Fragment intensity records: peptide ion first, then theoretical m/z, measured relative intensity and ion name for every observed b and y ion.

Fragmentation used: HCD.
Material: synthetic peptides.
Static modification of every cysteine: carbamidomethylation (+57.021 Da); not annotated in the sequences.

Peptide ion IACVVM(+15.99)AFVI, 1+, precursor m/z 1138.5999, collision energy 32
185.128 969 = b2
345.159 10000 = b3
444.228 4543 = b4
543.296 2698 = b5
690.331 2455 = b6
761.368 3767 = b7
908.437 1344 = b8

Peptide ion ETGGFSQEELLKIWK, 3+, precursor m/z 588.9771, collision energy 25
147.113 195 = y1
231.098 352 = b2
287.689 49 = y4^2+
333.192 310 = y2
344.231 69 = y5^2+
345.140 82 = b4
400.773 101 = y6^2+
446.276 227 = y3
465.295 163 = y7^2+
492.209 21 = b5
529.816 608 = y8^2+
574.371 208 = y4
593.845 1250 = y9^2+
637.361 10000 = y10^2+
687.455 170 = y5
710.895 2279 = y11^2+
739.406 1066 = y12^2+
767.917 4492 = y13^2+
800.539 108 = y6
818.441 305 = y14^2+
929.582 161 = y7
1058.625 252 = y8

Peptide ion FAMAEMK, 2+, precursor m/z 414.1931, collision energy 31
147.113 2690 = y1
219.113 4043 = b2
278.153 5811 = y2
305.140 291 = y5^2+
407.196 1342 = y3
478.233 4006 = y4
609.273 10000 = y5
680.311 8457 = y6

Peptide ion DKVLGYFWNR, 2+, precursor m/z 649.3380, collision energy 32
175.119 1840 = y1
244.129 4824 = b2
289.162 357 = y2
343.198 3245 = b3
456.282 566 = b4
475.241 577 = y3
513.303 347 = b5
591.825 498 = y9^2+
622.310 1617 = y4
785.373 1586 = y5
842.394 8662 = y6
955.478 10000 = y7
1054.547 5957 = y8

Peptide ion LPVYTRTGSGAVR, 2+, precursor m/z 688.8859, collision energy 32
175.119 10000 = y1
211.144 2861 = b2
310.213 988 = b3
452.752 406 = y9^2+
473.276 644 = b4
534.283 625 = y10^2+
546.299 1047 = y6
583.817 514 = y11^2+
601.830 458 = b12^2+
632.344 2556 = y12^2+
647.347 2380 = y7
730.425 640 = b6
888.494 883 = b8
1103.584 1196 = b11
1202.653 2474 = b12